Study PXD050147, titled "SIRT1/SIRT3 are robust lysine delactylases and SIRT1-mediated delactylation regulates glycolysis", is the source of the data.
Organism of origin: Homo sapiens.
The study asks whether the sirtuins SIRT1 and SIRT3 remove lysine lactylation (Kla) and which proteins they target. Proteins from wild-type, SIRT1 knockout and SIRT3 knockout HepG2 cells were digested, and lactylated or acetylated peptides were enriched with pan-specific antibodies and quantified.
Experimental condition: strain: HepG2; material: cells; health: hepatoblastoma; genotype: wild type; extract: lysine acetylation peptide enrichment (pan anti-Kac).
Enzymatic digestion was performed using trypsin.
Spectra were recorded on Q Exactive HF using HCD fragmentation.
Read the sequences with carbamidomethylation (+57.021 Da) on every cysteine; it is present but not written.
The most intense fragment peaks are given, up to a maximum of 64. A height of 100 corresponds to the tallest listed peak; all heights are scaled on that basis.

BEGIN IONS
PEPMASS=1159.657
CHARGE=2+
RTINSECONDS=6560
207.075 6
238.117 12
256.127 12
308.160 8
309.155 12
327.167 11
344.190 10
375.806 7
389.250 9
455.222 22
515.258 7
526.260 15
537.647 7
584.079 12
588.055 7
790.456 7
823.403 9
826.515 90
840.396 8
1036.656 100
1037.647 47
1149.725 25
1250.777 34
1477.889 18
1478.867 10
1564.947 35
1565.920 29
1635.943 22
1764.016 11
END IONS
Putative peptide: EVPASAQASGK(+42.01)TLPIPVQITLR (confidence 90%)
Chemical formula: C103H176N28O32
Calculated mass: 2317.3005 Da
Matched intensity: 68%
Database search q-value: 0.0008
Observed mass: 2317.299 Da
Fragment annotation: 1036.656 [y9], 826.515 [y7], 1564.947 [y14], 1250.777 [y11], 1149.725 [y10], 455.222 [int PASAQ], 1477.889 [y13], 526.260 [b11-NH3++], 256.127 [int PAS], 238.117 [int PAS-H2O], 1764.016 [y16], 327.167 [int PASA], 389.250 [y3], 823.403 [b9-H2O], 308.160 [b3-H2O]